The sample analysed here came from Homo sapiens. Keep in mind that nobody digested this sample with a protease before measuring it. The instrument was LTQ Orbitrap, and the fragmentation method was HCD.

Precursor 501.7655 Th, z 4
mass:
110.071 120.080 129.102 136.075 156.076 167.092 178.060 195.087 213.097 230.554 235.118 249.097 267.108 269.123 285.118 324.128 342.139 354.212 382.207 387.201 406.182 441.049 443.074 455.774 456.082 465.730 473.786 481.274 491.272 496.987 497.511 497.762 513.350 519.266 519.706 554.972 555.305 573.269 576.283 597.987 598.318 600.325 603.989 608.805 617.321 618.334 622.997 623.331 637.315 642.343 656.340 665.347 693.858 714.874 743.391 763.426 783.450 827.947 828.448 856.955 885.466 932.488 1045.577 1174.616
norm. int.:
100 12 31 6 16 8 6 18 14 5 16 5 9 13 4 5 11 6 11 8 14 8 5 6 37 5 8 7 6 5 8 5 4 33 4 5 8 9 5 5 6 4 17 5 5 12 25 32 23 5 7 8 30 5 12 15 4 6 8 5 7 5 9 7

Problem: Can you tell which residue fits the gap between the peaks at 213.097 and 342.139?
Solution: Measured gap 129.042 versus residue mass 129.043: a match to glutamate (E).

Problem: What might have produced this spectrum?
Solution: HPGNLVIKQRFSGIDEHG
Reliability: 0.99
Competing matches: none in contention

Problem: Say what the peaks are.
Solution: 110.071 [imm H], 120.080 [imm F], 195.087 [y2-H2O+], 213.097 [y2+], 235.118 [b2+], 249.097 [internal EH-H2O], 267.108 [internal EH], 269.123 [internal PGN], 324.128 [y3-H2O+], 342.139 [y3+], 382.207 [internal PGNL], 406.182 [b4+], 481.274 [internal PGNLV], 491.272 [a5+], 497.511 [precursor-NH3++++], 497.762 [precursor-NH3++++ 13C], 519.266 [b5+], 554.972 [b15+++], 555.305 [b15+++ 13C], 573.269 [y10++], 597.987 [b16+++], 598.318 [b16+++ 13C], 600.325 [b6-H2O+], 618.334 [b6+], 622.997 [y17+++], 623.331 [y17+++ 13C], 637.315 [y11++], 693.858 [y12++], 743.391 [y13++], 856.955 [y15++], 885.466 [y16++]

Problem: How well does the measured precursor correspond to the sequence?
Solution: Theoretical m/z = 501.7657, thus error = -0.4 ppm.

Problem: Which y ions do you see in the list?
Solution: y2, y3, y10, y11, y12, y13, y15, y16 and y17.

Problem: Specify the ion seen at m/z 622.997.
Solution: It is y17+++ at m/z 622.997: the last 17 residues (PGNLVIKQRFSGIDEHG), charge 3+.